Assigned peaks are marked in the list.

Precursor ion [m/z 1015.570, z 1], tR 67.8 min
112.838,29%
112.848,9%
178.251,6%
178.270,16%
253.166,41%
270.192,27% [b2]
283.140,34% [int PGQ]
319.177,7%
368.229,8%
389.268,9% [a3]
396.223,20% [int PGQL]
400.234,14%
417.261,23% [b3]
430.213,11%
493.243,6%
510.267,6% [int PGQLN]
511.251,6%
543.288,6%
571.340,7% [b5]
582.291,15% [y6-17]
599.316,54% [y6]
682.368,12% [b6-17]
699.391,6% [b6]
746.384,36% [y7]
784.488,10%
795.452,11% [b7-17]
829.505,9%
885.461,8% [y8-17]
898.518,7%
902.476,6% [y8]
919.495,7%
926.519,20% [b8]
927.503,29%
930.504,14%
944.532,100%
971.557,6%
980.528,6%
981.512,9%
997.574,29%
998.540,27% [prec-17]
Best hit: LRFPGQLNA
Confidence in the match: 99%
Chemical formula: C46H74N14O12; Bonds covered: 6 of 8; Order taken from the database: P4-G5, L7-N8

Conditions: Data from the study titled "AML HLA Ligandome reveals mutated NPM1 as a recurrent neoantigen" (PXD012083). The biological material was derived from Homo sapiens. No enzymatic digestion preceded the measurement of these peptides. Ion dissociation was performed by HCD.